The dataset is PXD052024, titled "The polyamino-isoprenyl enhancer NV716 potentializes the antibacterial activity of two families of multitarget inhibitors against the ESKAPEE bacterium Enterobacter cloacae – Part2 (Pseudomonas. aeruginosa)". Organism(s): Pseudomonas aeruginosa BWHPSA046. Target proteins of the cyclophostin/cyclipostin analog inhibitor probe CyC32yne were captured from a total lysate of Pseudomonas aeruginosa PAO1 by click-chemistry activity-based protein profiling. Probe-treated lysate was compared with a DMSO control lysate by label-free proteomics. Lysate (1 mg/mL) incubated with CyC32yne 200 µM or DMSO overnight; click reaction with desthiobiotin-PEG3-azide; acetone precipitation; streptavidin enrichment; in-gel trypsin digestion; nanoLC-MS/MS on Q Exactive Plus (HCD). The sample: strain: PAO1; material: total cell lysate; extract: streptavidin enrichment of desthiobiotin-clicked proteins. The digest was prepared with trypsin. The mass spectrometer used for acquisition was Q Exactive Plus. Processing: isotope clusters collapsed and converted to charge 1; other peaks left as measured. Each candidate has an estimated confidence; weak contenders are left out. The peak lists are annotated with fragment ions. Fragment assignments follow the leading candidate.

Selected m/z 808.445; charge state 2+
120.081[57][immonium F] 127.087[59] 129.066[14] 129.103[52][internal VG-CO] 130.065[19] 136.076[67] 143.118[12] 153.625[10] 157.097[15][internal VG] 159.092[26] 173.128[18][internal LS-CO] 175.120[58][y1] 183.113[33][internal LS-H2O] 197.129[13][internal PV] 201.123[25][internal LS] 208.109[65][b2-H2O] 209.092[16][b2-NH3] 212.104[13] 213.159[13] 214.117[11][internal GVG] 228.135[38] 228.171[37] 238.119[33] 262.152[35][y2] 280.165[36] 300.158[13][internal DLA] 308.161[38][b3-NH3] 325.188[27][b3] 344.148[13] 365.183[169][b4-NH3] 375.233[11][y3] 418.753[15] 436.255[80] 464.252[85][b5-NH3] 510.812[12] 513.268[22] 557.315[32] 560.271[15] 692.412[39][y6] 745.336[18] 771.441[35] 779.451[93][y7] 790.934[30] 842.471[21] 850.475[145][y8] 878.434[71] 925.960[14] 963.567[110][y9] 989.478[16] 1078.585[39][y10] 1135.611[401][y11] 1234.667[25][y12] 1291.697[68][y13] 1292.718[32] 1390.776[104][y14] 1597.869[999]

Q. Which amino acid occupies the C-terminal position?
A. Arginine, i.e. R.

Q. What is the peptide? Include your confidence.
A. QPVGVGDLASGLFLSR (99%)

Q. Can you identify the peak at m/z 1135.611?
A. m/z 1135.611 is assigned as y11, that is, the last 11 residues (GDLASGLFLSR), charge 1+.